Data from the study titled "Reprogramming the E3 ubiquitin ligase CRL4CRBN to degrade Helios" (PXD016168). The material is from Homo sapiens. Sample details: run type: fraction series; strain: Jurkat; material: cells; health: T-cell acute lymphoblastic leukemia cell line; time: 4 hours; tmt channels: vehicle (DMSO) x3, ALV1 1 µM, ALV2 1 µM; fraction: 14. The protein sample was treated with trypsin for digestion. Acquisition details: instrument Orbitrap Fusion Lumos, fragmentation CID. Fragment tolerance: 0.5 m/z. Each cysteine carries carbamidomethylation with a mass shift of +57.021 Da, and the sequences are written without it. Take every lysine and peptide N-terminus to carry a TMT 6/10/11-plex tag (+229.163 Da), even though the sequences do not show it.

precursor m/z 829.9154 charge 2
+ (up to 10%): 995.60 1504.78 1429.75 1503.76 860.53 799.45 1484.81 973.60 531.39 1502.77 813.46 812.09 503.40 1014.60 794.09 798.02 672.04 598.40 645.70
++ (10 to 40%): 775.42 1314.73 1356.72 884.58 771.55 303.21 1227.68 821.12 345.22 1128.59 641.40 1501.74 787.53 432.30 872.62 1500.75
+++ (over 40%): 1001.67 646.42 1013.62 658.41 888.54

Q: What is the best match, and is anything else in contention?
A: DWDEIIPEEQR
Reliability: very strong, 99%

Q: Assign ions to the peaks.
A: 303.21: y2, 432.30: y3, 658.41: y5, 771.55: y6, 884.58: y7, 1013.62: y8, 1128.59: y9, 1314.73: y10, 345.22: b1, 531.39: b2, 646.42: b3, 775.42: b4, 888.54: b5, 1001.67: b6, 1227.68: b8, 1356.72: b9, 1484.81: b10, 641.40: y5-NH3, 995.60: y8-H2O, 503.40: a2, 860.53: a5, 973.60: a6, 821.12: precursor-H2O²⁺, 1014.60: y8 M+1

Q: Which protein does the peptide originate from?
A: Chromodomain-helicase-DNA-binding protein 2 (CHD2, O14647), residues 1042 to 1052.

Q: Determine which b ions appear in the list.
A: b1, b2, b3, b4, b5, b6, b8, b9 and b10.

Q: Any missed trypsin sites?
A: None were missed.

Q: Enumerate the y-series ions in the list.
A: y2, y3, y5, y6, y7, y8, y9 and y10.